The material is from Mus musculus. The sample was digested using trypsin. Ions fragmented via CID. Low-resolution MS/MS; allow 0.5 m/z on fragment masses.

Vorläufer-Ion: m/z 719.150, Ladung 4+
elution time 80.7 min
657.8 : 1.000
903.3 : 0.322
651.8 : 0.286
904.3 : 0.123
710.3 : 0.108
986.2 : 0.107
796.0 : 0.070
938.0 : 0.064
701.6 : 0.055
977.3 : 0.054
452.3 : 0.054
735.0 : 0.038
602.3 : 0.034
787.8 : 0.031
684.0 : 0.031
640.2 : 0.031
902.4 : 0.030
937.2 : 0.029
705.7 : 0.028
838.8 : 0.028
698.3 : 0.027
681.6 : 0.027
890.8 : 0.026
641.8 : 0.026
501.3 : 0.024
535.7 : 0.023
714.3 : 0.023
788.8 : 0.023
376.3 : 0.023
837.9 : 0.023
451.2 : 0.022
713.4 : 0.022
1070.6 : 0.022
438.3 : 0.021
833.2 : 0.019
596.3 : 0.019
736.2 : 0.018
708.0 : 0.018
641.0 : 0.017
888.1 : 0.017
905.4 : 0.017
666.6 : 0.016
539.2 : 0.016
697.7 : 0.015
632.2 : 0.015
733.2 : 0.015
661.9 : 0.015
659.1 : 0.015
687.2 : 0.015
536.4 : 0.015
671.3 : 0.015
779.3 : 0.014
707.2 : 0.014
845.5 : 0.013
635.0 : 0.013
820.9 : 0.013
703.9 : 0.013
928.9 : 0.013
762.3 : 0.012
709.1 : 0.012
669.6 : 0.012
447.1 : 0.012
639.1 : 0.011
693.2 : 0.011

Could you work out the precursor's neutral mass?
First m/z − 1.00728, then × 4: 2872.571 Da.

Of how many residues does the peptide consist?
20 residues.

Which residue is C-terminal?
K = lysine.

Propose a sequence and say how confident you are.
[+229.1629]-FDWGPAPPTTFK[+229.1629]PNSPDLAK[+229.1629]
How sure: 98%

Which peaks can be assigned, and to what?
657.8: y14+++; 651.8: y14-H2O+++; 986.2: y14++; 376.3: y1; 1070.6: y8

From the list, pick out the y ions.
y1, y8 and y14.